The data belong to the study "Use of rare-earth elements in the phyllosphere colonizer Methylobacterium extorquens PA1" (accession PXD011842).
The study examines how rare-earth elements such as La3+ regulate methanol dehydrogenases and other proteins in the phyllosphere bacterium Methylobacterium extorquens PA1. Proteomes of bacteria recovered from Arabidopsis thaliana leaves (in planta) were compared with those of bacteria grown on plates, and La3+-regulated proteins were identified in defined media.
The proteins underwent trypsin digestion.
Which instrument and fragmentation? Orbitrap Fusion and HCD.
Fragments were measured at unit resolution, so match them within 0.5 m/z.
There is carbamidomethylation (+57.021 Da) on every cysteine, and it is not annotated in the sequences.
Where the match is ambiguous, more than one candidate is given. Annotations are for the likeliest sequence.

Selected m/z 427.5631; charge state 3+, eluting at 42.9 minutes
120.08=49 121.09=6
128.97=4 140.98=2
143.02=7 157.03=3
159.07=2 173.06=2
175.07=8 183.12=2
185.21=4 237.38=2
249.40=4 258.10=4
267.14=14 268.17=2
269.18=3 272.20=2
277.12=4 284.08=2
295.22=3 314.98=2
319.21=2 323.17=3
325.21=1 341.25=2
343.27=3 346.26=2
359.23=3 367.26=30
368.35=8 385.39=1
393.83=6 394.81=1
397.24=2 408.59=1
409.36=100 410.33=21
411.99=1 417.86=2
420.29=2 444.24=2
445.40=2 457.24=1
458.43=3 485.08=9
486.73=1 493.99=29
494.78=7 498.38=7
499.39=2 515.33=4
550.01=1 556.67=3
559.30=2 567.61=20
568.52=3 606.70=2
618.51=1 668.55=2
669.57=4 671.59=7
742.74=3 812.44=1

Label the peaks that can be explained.
y1 +R = 175.07, y4 +PSR = 515.33, y6 2+ +GL = 343.27, y7 2+ +T = 393.83, y9 2+ +EA = 493.99, y10 2+ +F = 567.61, b2 +FF = 295.22, b2-H2O = 277.12, a2 = 267.14, y9-H2O 2+ or y9-NH3 2+ = 485.08, immonium F = 120.08

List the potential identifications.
{"FFEATGLPSRR": "99%"}

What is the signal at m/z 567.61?
Peak m/z 567.61 -> y10 2+: the last 10 residues (FEATGLPSRR), charge 2+.

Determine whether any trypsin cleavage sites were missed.
After R10; 1 in total.